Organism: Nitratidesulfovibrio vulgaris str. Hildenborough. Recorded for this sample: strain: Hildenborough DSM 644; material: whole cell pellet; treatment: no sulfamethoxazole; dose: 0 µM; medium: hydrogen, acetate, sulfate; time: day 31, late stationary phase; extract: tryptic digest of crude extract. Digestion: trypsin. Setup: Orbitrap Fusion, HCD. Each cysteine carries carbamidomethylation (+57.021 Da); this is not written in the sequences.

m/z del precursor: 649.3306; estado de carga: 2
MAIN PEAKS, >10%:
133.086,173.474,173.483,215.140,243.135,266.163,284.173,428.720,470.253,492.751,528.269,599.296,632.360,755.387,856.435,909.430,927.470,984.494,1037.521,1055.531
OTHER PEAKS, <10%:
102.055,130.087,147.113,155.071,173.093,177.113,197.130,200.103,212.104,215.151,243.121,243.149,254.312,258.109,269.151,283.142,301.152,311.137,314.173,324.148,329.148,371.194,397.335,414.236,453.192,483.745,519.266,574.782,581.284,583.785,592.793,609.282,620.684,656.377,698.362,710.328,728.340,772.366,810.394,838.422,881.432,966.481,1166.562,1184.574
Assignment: LEAGATGVEWHK (high)
Formula: C58H88N16O18; Error: +0.3 ppm; Backbone bonds with an ion: 11 of 11; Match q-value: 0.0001; From protein: Probable membrane transporter protein (DVU_0149, Q72FR4); Position in protein: 153-164; Precursor neutral mass: 1296.647 Da; Stretches of unproven order: none
Explained peaks:
  102.055 imm(E)
  130.087 y1-NH3
  147.113 y1
  173.093 AT internal
  200.103 AGA internal
  215.140 a2
  243.135 b2
  258.109 EAG internal
  266.163 y2-H2O
  284.173 y2
  301.152 AGAT internal
  314.173 b3
  324.148 WH internal
  329.148 EAGA internal
  371.194 b4
  428.720 y7 2+
  453.192 EWH internal
  470.253 y3
  483.745 y9-H2O 2+
  492.751 y9 2+
  519.266 y10-H2O 2+
  528.269 y10 2+
  581.284 y4-H2O
  583.785 y11-H2O 2+
  592.793 y11 2+
  599.296 y4
  698.362 y5
  755.387 y6
  838.422 y7-H2O
  856.435 y7
  927.470 y8
  966.481 y9-H2O
  984.494 y9
  1037.521 y10-H2O
  1055.531 y10
  1166.562 y11-H2O
  1184.574 y11